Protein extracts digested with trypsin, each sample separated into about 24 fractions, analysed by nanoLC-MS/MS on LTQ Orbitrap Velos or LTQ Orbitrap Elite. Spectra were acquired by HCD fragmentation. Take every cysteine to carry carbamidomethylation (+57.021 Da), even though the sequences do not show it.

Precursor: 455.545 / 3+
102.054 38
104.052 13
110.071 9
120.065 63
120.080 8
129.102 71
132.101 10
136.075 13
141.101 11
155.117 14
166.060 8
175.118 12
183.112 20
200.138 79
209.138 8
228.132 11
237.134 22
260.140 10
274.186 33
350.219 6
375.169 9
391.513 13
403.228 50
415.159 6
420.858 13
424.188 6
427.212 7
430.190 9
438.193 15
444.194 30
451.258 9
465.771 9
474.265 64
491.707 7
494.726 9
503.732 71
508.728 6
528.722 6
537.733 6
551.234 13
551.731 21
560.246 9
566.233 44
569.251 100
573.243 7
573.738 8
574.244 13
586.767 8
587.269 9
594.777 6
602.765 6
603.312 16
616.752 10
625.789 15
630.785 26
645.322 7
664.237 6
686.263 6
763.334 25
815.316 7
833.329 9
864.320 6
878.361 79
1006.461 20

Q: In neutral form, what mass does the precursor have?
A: First m/z − 1.00728, then × 3: 1363.613 Da.

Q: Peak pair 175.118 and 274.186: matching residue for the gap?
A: The peaks are 99.068 apart, matching valine (V) with residue mass 99.068.

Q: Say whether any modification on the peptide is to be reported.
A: No, none to report.

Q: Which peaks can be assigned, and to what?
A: y1 +R (175.118), y2 +V (274.186), y3 +E (403.228), y4 +A (474.265), y6 +CE (763.334), y7 +D (878.361), y8 +K (1006.461), y8^2 (503.732), y9^2 +M (569.251), y10^2 +L (625.789), b2 +NL (228.132), y8-H2O^2 (494.726), y9-H2O^2 (560.246), a2 (200.138), internal-MK (260.140), internal-MKD (375.169), immonium E (102.054), immonium M (104.052)

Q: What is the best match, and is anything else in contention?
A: NLMKDCEAEVR
ID confidence: firm

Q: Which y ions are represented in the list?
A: y1, y2, y3, y4, y6, y7, y8, y9 and y10.

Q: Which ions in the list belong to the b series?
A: b2.

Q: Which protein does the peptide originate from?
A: Serine/threonine-protein phosphatase 2A 65 kDa regulatory subunit A alpha isoform (PPP2R1A, P30153), residues 289 to 299.

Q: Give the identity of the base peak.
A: The identity of the m/z 569.251 peak is y9^2: the last 9 residues (MKDCEAEVR), charge 2+.